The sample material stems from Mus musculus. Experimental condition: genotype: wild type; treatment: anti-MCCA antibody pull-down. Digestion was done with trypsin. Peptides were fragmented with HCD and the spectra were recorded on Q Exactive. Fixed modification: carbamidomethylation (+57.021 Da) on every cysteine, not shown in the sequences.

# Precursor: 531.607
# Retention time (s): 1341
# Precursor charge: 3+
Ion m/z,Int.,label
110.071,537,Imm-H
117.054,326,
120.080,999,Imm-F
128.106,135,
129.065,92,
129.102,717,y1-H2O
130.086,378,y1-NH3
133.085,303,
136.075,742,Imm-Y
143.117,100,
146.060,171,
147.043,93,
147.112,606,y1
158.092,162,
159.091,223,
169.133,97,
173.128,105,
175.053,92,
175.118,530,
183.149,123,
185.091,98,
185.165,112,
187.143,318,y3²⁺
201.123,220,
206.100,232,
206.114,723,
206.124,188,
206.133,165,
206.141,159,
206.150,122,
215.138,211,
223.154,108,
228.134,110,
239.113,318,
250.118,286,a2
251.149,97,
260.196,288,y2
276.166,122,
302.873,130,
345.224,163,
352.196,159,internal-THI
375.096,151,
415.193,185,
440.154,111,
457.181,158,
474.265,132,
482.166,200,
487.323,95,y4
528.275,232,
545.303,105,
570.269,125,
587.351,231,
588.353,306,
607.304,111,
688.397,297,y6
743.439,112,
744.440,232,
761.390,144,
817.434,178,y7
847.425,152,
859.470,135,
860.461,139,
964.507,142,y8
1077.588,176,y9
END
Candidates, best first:
- NYTHIFESNNLIK: 99%
Theoretical neutral mass: 1591.7995 Da; Bonds covered: 8 of 12; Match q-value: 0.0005; From protein: Xin actin-binding repeat-containing protein 2 (Xirp2, Q4U4S6); Position in protein: 719-731; Species: Mus musculus; Precursor neutral mass: 1591.799 Da; Order not fixed by the main ion series: N1-H4, S8-N9